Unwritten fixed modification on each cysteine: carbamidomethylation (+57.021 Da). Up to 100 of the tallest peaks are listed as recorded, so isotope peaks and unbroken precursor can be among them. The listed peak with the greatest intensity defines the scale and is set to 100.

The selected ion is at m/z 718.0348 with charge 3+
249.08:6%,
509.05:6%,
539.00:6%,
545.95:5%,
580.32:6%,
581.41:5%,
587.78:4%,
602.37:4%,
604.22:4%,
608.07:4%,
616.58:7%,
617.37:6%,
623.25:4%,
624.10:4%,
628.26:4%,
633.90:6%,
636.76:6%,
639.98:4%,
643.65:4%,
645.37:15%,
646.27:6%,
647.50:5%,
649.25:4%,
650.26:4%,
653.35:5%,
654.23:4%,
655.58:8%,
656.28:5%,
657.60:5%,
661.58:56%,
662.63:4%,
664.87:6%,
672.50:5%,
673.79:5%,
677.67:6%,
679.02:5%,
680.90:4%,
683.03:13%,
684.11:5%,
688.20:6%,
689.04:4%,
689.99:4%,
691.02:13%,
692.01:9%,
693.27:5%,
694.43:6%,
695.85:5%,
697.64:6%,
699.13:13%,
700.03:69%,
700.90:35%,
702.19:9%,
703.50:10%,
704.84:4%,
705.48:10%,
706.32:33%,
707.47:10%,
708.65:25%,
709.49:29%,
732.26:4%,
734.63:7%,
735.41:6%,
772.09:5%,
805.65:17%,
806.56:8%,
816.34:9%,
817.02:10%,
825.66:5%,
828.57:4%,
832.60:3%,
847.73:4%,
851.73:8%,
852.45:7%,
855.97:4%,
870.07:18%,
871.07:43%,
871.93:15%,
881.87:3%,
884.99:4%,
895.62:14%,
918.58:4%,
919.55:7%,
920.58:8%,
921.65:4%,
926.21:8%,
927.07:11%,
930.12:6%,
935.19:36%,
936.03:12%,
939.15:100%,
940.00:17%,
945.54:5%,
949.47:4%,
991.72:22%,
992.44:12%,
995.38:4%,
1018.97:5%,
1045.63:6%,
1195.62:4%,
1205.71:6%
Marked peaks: 645.37: y5; 1045.63: y9; 691.02: y12 2+ +THP; 805.65: y14 2+ +ND; 871.07: y15 2+ +M; 935.19: y16 2+ +Q; 991.72: y17 2+ +I; 992.44: b9-H2O; 661.58: b12 2+ or y17 3+; 646.27: y5 iso1
Possible sequences:
1. VAIQMNDTHPTLSVPELMR - near certain
Formula: C92H154N26O29S2
Mass error: +0.4 ppm
Share of listed intensity explained: 22%
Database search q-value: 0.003
Protein match: Alpha-1,4 glucan phosphorylase (KP509_11G073600, A0A8T2TR40)
Position in protein: 403-421
Taxon: Ceratopteris richardii
Observed mass: 2151.083 Da
Order not shown by the fragments: V1-A2, N6-D7, T8-P10, T11-V14, P15-R19

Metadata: This one is from Ceratopteris richardii. The digest was prepared with trypsin. Analysis was carried out on Orbitrap Fusion. The fragment scans are low resolution (about ±0.5 m/z).